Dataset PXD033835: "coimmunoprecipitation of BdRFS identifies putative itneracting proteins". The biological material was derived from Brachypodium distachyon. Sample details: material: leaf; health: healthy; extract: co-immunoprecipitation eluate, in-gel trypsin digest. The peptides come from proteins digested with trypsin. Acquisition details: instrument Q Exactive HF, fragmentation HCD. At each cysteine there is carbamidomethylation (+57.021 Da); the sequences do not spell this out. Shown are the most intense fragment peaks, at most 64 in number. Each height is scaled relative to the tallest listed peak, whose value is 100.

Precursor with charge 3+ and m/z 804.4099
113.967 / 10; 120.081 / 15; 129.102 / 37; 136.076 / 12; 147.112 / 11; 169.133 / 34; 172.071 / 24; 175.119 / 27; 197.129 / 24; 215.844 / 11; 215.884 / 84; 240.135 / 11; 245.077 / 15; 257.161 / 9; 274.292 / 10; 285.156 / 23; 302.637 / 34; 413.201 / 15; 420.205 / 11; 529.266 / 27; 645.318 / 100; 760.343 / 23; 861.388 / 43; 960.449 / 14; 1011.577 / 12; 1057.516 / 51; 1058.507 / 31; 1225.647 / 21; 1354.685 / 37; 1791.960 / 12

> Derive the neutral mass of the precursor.
2410.208 Da. Working: subtract the proton mass 1.00728 from the m/z, then multiply by 3.

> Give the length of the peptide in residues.
It contains 22 residues.

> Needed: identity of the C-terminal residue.
That is lysine (K).

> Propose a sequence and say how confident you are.
  GNILLRQESVDEPVTDPQSGEK, probability 99%

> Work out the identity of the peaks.
129.102 (y1-H2O+), 147.112 (y1+), 169.133 (internal-PV-CO), 172.071 (b2+), 197.129 (internal-PV), 245.077 (internal-DE), 257.161 (a3+), 285.156 (b3+), 413.201 (internal-PVTD), 420.205 (y4+), 529.266 (y10++), 645.318 (y6+), 760.343 (y7+), 861.388 (y8+), 960.449 (y9+), 1011.577 (b9+), 1057.516 (y10+), 1225.647 (b11+), 1354.685 (b12+)

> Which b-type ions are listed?
b2, b3, b9, b11 and b12.